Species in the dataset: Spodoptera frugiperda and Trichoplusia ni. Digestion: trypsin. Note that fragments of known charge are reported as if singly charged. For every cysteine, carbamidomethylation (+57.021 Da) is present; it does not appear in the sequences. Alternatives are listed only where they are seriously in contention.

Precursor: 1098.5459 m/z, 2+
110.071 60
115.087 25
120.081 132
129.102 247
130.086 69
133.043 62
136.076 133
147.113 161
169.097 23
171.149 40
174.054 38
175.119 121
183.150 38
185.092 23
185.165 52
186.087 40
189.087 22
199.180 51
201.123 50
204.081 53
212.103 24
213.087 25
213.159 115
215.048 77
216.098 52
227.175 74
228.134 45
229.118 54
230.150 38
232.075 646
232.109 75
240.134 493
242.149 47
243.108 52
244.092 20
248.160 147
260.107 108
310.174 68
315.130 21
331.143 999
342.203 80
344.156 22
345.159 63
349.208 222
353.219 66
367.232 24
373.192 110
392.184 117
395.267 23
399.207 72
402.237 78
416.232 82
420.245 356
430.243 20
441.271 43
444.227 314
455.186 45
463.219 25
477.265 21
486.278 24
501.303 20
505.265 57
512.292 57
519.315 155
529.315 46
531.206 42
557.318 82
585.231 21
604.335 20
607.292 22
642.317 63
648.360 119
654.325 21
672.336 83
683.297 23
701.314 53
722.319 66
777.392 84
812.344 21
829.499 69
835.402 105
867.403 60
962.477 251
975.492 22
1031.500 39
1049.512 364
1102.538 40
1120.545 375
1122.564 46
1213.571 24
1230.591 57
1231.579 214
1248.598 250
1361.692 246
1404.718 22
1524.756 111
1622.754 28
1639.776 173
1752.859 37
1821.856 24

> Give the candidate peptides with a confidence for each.
1. ACVLLDYLQASGQEEVATTK | secure, 99%

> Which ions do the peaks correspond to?
129.10,y(1)-H2O
130.09,y(1)-NH3
133.04,C(cam) immonium
136.08,Y immonium
147.11,y(1)
185.17,int. VL-CO
186.09,int. GQ
199.18,int. LL-CO
201.12,int. LD-CO
204.08,a(2)
213.16,int. VL
216.10,int. ASG
227.18,int. LL
229.12,int. LD
230.15,y(2)-H2O
232.08,b(2)
242.15,int. LQ
248.16,y(2)
260.11,int. CV
315.13,int. GQE
331.14,b(3)
342.20,int. LLD
344.16,int. QASG
349.21,y(3)
373.19,int. CVL
392.18,int. LDY
402.24,y(4)-H2O
416.23,a(4)
420.25,y(4)
441.27,int. VLLD
444.23,b(4)
486.28,int. CVLL
501.30,y(5)-H2O
505.27,int. LLDY
519.32,y(5)
529.32,a(5)
557.32,b(5)
648.36,y(6)
654.33,b(6)-H2O
672.34,b(6)
777.39,y(7)
835.40,b(7)
962.48,y(9)
1031.50,y(10)-H2O
1049.51,y(10)
1102.54,y(11)-H2O
1120.55,y(11)
1230.59,y(12)-H2O
1231.58,y(12)-NH3
1248.60,y(12)
1361.69,y(13)
1524.76,y(14)
1622.75,y(15)-NH3
1639.78,y(15)
1752.86,y(16)

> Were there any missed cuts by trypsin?
No missed sites.